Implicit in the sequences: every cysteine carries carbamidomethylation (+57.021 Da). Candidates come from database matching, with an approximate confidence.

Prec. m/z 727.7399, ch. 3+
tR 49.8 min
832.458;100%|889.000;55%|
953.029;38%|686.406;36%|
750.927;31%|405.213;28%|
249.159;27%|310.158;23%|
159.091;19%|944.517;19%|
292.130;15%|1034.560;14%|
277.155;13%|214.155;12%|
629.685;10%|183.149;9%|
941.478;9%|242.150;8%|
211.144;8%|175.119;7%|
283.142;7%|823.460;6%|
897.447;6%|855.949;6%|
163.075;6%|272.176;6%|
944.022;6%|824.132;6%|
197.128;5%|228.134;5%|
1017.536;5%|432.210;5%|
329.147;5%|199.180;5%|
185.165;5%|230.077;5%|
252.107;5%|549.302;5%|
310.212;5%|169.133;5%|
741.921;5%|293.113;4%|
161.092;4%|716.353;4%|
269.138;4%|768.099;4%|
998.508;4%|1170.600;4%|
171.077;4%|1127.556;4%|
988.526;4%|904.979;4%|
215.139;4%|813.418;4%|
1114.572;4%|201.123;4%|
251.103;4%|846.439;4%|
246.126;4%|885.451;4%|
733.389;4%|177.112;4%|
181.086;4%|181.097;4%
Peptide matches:
  IYQIYEGTSQIQRLIISR	0.90
PTMs: none | Formula: C98H161N27O29 | Monoisotopic mass: 2180.1954 Da | Matched intensity: 62% | Cleavages seen: 7 of 17 | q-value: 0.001 | Protein: Medium-chain specific acyl-CoA dehydrogenase, mitochondrial (Mcad, Q9VSA3) | Organism: Drosophila melanogaster | Neutral mass: 2180.198 Da
Peak assignments:
175.12 y(1)
686.41 y(12)++
750.93 y(13)++
832.46 y(14)++
889.00 y(15)++
953.03 y(16)++
1034.56 y(17)++
277.16 b(2)
405.21 b(3)
741.92 y(13)-H2O++
823.46 y(14)-H2O++
944.02 y(16)-H2O++
944.52 y(16)-NH3++
249.16 a(2)
201.12 IS internal
214.16 QI-CO internal
242.15 QI internal
292.13 YQ internal
293.11 YE internal

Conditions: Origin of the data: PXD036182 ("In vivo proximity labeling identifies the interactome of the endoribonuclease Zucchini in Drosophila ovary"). Sample species: Drosophila melanogaster. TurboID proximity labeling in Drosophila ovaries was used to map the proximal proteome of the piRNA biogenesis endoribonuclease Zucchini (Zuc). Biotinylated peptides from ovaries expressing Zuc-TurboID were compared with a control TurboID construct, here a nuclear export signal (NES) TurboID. Conditions of this sample: material: ovary; extract: streptavidin-enriched biotinylated peptides. Digestion was done with trypsin. Spectra from Orbitrap Eclipse, fragmentation method HCD.